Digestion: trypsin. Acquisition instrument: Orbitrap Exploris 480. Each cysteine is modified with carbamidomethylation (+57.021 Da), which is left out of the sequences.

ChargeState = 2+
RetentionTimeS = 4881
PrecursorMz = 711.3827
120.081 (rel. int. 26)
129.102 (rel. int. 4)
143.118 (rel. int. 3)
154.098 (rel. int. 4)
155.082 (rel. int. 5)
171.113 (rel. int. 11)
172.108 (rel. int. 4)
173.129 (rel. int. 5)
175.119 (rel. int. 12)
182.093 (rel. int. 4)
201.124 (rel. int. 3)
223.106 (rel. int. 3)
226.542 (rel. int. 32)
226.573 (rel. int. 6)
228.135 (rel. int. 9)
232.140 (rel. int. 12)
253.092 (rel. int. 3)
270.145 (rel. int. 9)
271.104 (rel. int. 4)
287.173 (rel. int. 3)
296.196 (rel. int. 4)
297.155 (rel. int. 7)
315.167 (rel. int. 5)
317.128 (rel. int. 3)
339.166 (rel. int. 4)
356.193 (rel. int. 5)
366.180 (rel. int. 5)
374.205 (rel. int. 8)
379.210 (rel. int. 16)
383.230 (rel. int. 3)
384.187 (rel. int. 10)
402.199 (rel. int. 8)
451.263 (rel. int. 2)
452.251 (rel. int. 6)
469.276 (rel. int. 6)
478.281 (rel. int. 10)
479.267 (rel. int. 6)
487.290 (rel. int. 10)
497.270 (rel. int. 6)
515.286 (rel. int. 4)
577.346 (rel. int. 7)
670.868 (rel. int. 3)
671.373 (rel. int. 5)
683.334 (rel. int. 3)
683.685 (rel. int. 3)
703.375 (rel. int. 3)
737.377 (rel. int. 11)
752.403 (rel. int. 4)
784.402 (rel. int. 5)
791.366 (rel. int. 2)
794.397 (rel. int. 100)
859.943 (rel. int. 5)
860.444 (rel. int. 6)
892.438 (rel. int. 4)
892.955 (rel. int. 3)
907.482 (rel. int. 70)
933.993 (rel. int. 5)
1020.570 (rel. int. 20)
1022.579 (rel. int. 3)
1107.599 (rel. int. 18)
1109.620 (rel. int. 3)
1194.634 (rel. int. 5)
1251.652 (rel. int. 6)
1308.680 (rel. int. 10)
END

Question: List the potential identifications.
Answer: LGGSSLLGCVVFGR
ID confidence: 99%

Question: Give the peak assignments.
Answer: y1 = 175.119 | y2 = 232.140 | y3 = 379.210 | y4 = 478.281 | y5 = 577.346 | y6 = 737.377 | y7 = 794.397 | y8 = 907.482 | y9 = 1020.570 | y10 = 1107.599 | y11 = 1194.634 | y12 = 1251.652 | y13 = 1308.680 | b2 = 171.113 | b3 = 228.135 | b4 = 315.167 | b5 = 402.199 | b6 = 515.286 | b4-H2O = 297.155 | b5-H2O = 384.187 | b6-H2O = 497.270 | a2 = 143.118 | a4 = 287.173 | a5 = 374.205 | a6 = 487.290 | int SL-CO = 173.129 | int SL = 201.124 | int GCV = 317.128 | immonium F = 120.081

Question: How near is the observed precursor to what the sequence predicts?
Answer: Taking 711.3821 as the calculated m/z, the error equals +0.8 ppm.

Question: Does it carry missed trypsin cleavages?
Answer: No missed cleavages.

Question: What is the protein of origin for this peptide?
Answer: fumarate reductase (NADH) (DAEQUDRAFT_730877, A0A165MPK2, Daedalea quercina), residues 435 to 448 (other genes whose proteins hold it: 1).